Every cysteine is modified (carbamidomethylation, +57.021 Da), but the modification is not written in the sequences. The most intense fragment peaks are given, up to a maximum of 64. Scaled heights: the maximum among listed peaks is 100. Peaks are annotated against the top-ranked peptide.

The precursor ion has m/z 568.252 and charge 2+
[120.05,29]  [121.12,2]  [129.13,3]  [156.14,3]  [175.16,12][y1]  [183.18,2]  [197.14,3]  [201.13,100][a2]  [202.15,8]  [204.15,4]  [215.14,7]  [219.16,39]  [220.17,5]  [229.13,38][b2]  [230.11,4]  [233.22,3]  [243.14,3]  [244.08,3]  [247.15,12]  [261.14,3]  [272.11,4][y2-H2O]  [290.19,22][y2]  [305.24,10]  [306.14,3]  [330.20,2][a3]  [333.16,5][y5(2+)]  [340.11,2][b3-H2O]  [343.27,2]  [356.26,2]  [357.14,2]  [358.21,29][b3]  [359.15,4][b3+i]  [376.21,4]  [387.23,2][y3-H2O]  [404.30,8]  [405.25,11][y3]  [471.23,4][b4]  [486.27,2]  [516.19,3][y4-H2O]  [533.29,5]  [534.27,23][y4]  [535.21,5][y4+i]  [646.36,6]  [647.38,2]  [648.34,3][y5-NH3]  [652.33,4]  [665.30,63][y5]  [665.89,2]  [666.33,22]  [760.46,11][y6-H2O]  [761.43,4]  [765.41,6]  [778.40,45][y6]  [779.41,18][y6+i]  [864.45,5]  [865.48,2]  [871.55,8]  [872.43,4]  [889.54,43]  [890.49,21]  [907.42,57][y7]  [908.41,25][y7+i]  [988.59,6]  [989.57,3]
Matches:
1. DIEIMEDDR - confident
Modifications: none | Formula: C45H74N12O20S | Cleavages seen: 7 of 8 | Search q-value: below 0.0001 | From protein: Protein-disulfide isomerase (Nmar_0884, A9A269) | Residues: 164-172 | Protein's organism: Nitrosopumilus maritimus

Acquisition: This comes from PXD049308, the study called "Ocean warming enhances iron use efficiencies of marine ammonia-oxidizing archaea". Sample from Nitrosopumilus maritimus SCM1. The study asks how growth temperature and iron availability interact to shape iron requirements and iron use efficiency in the marine ammonia-oxidizing archaeon Nitrosopumilus maritimus SCM1. Cultures were grown at 23, 27 and 32 °C under low-iron (250 nM) and high-iron (1.25 µM) conditions, and whole-cell proteomes were compared. Sample conditions: strain: SCM1; material: whole cells; medium: trace metal clean medium with 1 mM ammonia. Protein cleavage by trypsin. The mass spectrometer used for acquisition was Orbitrap Fusion. Fragment m/z values are accurate only to about 0.5.